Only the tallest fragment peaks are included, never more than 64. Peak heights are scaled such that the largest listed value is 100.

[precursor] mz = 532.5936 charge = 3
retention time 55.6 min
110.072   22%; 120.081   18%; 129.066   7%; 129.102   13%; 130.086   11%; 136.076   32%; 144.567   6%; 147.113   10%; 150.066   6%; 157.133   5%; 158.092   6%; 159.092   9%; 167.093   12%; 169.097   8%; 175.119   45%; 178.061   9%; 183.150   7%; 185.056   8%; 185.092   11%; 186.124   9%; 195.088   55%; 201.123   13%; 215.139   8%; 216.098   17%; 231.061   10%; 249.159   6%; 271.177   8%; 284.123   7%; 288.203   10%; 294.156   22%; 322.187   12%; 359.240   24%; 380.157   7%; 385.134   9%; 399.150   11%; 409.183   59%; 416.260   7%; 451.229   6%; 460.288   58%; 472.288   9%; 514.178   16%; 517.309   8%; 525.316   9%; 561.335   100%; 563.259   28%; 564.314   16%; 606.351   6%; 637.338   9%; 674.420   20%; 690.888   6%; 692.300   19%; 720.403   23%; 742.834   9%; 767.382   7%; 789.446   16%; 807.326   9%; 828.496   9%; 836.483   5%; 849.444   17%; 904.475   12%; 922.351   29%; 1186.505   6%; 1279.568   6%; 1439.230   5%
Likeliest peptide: GHVDPGEDDLTTALR, probability 99%
Modified residues: none; Elemental formula: C66H106N20O26; Bonds covered: 12 of 14; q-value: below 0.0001; Neutral mass: 1594.759 Da; Order not shown by the fragments: G1-H2, P5-G6
Peaks accounted for: y1 at 175.119; y2 at 288.203; y3 at 359.240; y4 at 460.288; y5 at 561.335; y6 at 674.420; y7 at 789.446; y8 at 904.475; b2 at 195.088; b3 at 294.156; b4 at 409.183; b6 at 563.259; b7 at 692.300; b8 at 807.326; b9 at 922.351; y1-NH3 at 158.092; y2-NH3 at 271.177; a2 at 167.093; int. LT at 215.139; int. DD at 231.061; int. PGE at 284.123; int. DPGE at 399.150; int. PGEDD at 514.178; immonium H at 110.072
Probably mixed in: TNEGVIEFR [z=2] - b2 at 216.098; y2 at 322.187; y3 at 451.229; y4 at 564.314; y6 at 720.403; y7 at 849.444

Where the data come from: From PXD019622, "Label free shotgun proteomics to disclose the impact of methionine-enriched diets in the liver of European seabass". Origin (species): Dicentrarchus labrax. The sample: material: liver; time: 85 days of feeding. The digestion used trypsin. Mass spectrometer: Q Exactive.